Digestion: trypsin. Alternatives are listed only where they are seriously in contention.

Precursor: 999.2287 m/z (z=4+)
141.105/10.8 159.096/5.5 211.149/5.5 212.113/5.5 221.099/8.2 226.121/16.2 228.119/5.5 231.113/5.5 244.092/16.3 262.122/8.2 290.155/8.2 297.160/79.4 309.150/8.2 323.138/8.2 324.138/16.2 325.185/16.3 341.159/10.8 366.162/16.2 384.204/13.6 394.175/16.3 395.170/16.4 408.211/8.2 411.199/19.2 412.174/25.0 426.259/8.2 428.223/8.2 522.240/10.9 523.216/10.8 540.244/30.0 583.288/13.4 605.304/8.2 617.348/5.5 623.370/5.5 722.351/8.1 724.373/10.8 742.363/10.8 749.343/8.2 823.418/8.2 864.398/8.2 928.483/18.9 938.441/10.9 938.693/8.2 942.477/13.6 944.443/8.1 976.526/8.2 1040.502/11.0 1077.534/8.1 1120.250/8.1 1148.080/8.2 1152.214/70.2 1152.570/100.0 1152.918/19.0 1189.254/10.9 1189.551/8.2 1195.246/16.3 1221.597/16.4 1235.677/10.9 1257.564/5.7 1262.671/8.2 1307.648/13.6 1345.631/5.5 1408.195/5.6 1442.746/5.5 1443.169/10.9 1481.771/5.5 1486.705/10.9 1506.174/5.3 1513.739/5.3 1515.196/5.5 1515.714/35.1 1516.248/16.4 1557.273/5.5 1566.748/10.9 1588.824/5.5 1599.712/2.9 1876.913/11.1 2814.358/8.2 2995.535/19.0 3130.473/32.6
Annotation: 1040.502 y9; 1148.080 y19(2+); 1221.597 y20(2+); 1307.648 y22(2+); 2814.358 y24; 1443.169 y25(2+); 1486.705 y26(2+); 1515.196 y27(2+); 3130.473 y28; 1152.214 y32(3+); 244.092 b2; 341.159 b3; 412.174 b4; 540.244 b5; 864.398 b9; 1481.771 b16; 1189.254 b34(3+); 1506.174 y27-H2O(2+); 1557.273 y28-NH3(2+); 323.138 b3-H2O; 394.175 b4-H2O; 395.170 b4-NH3; 522.240 b5-H2O; 523.216 b5-NH3; 226.121 int PGA; 297.160 int PAQ; 325.185 int PGAV; 411.199 int NPAQ
Matches:
1. ENPAQPGAVTGSATVTAFWHSLLGC[Carbamidomethyl]C[Carbamidomethyl]QLTSRPGIHLC[Carbamidomethyl] [good]
PTMs: carbamidomethylation on C25, carbamidomethylation on C26 and carbamidomethylation on C37 | Elemental formula: C172H269N51O53S3 | Mass error: -5.7 ppm | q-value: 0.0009 | Observed mass: 3992.886 Da | Residues whose order the peaks leave open: E1-N2, P6-V9, T14-V15, W19-L28, T29-I34, H35-C37